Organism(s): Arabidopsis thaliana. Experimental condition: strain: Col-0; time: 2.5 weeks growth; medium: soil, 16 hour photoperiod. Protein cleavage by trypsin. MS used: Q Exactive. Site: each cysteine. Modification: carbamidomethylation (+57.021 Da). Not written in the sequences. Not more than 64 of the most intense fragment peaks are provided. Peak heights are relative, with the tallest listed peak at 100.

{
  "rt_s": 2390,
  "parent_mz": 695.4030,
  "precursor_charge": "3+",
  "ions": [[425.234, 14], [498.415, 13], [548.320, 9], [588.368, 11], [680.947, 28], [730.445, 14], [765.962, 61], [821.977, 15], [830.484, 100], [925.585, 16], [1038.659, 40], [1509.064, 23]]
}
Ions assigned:
830.484  y15(2+)
765.962  y14(2+)
925.585  y8
821.977  y15-NH3(2+)
730.445  y13(2+)
588.368  y10(2+)
Sequence: [Gln->pyro-Glu]-QITVEAVNAHLDILRPAIK (0.90)
Mods: cyclisation to pyroglutamate on the N-terminus | Monoisotopic mass: 2083.1790 Da | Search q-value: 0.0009 | Precursor neutral mass: 2083.187 Da | Stretches of unproven order: Q1-V4, V7-A9, H10-L11, D12-K19